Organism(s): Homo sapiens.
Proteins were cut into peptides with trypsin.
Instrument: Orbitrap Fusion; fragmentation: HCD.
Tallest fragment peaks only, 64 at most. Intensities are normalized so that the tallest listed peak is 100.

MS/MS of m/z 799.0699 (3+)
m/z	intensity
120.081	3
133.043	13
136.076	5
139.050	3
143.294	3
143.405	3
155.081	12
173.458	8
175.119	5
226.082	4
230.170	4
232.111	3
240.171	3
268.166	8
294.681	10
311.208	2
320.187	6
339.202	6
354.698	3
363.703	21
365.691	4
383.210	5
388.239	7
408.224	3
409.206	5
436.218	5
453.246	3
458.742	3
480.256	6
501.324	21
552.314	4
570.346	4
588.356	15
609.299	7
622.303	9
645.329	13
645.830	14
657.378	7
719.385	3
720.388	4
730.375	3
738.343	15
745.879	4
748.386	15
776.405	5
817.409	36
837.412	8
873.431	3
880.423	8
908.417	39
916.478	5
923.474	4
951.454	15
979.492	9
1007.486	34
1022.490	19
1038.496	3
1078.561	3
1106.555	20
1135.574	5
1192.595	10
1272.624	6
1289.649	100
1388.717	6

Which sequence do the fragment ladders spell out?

With a charge of 3+, the precursor at m/z 799.0699 amounts to 2394.188 Da as a neutral molecule.

The y ions, taken from the C-terminus, build up from water plus a proton (19.018):
y1 175.119: +156.101 = R
y ion 480.256: +305.137 = a gap, not read here
y ion 609.299: +129.043 = E
y ion 738.343: +129.044 = E
y ion 837.412: +99.069 = V
y ion 951.454: +114.042 = N
y ion 1022.490: +71.036 = A
y ion 1135.574: +113.084 = L/I
y ion 1192.595: +57.021 = G
y ion 1289.649: +97.054 = P
y ion 1388.717: +99.068 = V
Delta (MH+ - last y): 1006.48 = a gap, not read here

b series | from N-terminus | start H+ (1.007):
b2 388.239: +387.232 = a gap that may be A + S, or G + T, after taking off the terminal +229.16 (this step gives no order)
b3 501.324: +113.085 = L/I
b4 588.356: +87.032 = S
b5 748.386: +160.030 = C(+57.02)
b6 908.417: +160.031 = C(+57.02)
b7 1007.486: +99.069 = V
b8 1106.555: +99.069 = V

Together the steps give {387.232}LSC(+57.02)C(+57.02)VVPGLANVEE{305.137}R, with each open stretch written as its mass. Leu and Ile weigh the same, so both are written L.

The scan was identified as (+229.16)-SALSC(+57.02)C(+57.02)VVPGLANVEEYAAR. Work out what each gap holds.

387.232 Da is (+229.16)-SA, whose residues add up to 387.232.
305.137 Da is YAA, whose residues add up to 305.138.
Calculated mass 2394.187 Da; observed 2394.188 Da.

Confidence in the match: confident
Peak assignments:
- Imm-C(cam), 133.043
- Imm-Y, 136.076
- int. PG, 155.081
- y1+, 175.119
- intact tag, 230.170
- int. PGL, 268.166
- int. PGLA, 339.202
- b2+, 388.239
- int. PGLAN, 453.246
- y4+, 480.256
- b3+, 501.324
- int. PGLANV, 552.314
- b4-H2O+, 570.346
- b4+, 588.356
- y5+, 609.299
- y12++, 645.329
- y12++ isotope, 645.830
- a5+, 720.388
- b5-H2O+, 730.375
- y6+, 738.343
- b5+, 748.386
- y7+, 837.412
- a6+, 880.423
- b6+, 908.417
- y8+, 951.454
- a7+, 979.492
- b7+, 1007.486
- y9+, 1022.490
- a8+, 1078.561
- b8+, 1106.555
- y10+, 1135.574
- y11+, 1192.595
- y12-NH3+, 1272.624
- y12+, 1289.649
- y13+, 1388.717